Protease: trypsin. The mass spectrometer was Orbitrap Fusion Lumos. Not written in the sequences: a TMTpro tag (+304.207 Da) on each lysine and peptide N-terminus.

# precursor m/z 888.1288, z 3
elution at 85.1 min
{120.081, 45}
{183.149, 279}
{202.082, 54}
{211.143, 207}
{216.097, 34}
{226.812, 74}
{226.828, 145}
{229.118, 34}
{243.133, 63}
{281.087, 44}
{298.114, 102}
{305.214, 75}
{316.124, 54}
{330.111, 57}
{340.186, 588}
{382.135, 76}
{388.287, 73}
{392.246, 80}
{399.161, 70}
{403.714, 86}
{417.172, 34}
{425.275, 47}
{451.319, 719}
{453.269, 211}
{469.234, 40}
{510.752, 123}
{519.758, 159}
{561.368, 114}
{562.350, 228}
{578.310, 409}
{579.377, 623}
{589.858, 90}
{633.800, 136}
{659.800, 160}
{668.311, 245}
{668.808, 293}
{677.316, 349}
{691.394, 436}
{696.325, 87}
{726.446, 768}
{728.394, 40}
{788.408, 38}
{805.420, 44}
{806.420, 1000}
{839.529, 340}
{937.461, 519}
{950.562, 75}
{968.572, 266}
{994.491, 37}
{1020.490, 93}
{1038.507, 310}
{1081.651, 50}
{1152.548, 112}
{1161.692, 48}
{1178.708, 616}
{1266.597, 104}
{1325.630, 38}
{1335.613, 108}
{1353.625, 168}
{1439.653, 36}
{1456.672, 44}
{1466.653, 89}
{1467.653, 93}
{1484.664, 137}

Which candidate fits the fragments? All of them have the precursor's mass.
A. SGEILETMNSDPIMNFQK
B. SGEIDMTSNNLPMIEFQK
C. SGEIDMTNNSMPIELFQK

C, SGEIDMTNNSMPIELFQK.

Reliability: near certain, 99%
Interpreted peaks: {"b5": 806.420, "y3": 726.446, "y1": 451.319, "y2": 579.377, "y7": 1178.708, "int. PIE": 340.186, "b6": 937.461, "b4": 691.394, "b3": 578.310, "y4": 839.529, "b7": 1038.507, "int. PI-CO": 183.149, "y5": 968.572, "y2-NH3": 562.350, "int. PIEL": 453.269, "int. PI": 211.143, "b10": 1353.625, "b11": 1484.664, "y2-H2O": 561.368, "b8": 1152.548, "b10-H2O": 1335.613, "b9": 1266.597, "int. NNS-H2O": 298.114, "b7-H2O": 1020.490, "b11-H2O 13C": 1467.653, "y7^2": 589.858, "b11-H2O": 1466.653, "b1": 392.246, "tag ion": 305.214, "y5-H2O": 950.562, "int. EI": 243.133, "int. NS": 202.082, "int. NNS": 316.124, "y6": 1081.651, "y7-NH3": 1161.692, "imm F": 120.081, "a11": 1456.672, "int. PIELFQ": 728.394, "b5-H2O": 788.408, "a10": 1325.630, "int. TNNS": 417.172, "int. ID": 229.118, "int. TN": 216.097}